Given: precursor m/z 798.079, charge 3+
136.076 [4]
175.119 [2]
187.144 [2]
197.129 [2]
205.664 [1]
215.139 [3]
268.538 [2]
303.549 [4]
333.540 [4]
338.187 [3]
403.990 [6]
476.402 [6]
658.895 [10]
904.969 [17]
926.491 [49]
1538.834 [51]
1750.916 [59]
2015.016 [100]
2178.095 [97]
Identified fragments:
y1 +R	175.119
y13	1538.834
y15 +PD	1750.916
y16(2+) +T	926.491
y17 +Y	2015.016
y18 +Y	2178.095
b2 +LT	215.139
b2-H2O	197.129
a2	187.144
imm(Y)	136.076
Top candidate: LTYYTPDYVVRDTDILAAFR
Conf.: 0.90
Molecular formula: C111H166N26O33 | Intensity explained: 87% | Bonds covered: 6 of 19 | Order taken from the database: L1-T2, P6-D7, Y8-F19

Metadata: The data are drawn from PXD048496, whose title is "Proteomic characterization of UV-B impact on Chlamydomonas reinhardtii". Sample origin: Chlamydomonas reinhardtii. Sample details: material: cells, membrane-enriched pellet; treatment: UV-B; time: 16 h; medium: High Salt Medium. Digestion was done with trypsin. Acquisition was done on Q Exactive HF.